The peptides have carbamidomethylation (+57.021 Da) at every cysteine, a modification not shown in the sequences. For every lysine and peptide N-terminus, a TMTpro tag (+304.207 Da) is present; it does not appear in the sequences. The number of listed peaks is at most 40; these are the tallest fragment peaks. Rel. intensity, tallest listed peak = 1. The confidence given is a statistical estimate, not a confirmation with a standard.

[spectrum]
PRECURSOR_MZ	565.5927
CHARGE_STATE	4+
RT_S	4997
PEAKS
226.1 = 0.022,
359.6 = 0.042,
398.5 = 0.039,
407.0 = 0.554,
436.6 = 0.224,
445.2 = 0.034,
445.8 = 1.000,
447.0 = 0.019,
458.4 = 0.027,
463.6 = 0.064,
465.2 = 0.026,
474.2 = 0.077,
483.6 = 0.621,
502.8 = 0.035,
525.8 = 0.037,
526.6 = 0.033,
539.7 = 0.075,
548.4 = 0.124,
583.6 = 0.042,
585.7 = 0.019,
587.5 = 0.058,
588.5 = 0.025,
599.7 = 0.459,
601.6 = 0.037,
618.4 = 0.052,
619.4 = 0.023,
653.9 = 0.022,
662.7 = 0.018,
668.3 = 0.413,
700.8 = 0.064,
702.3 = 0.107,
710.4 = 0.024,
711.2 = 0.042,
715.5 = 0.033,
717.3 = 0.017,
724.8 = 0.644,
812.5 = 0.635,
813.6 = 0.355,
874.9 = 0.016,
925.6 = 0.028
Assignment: VVDKFHIPQEALVR
Confidence: 99%
Modifications: only the fixed ones
Calculated mass: 2258.3396 Da
Error: +0.9 ppm
Explained intensity: 67%
Backbone bonds with an ion: 7 of 13
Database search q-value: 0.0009
Residues the ladder does not order: V1-D3, P8-Q9, A11-R14
Fragment annotation:
- 724.8: b7++
- 812.5: y7+
- 483.6: b7+++
- 407.0: y7++
- 599.7: b5++
- 668.3: b6++
- 813.6: y7+ M+1
- 548.4: y11+++
- 463.6: y8++
- 587.5: y5+
- 618.4: b3+
- 525.8: b4++
- 925.6: y8+
- 458.4: y4+
- 588.5: y5+ M+1
- 619.4: b3+ M+1

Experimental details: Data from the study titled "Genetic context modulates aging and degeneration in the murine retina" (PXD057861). Organism: Mus musculus. Sample details: material: retina; mixed conditions: nine mouse strains at 4, 12 and 18 months, both sexes, plus pooled carrier channel. Enzymatic digestion was performed using trypsin. Spectra from Orbitrap Eclipse, fragmentation method CID. Low-resolution MS/MS; allow 0.5 m/z on fragment masses.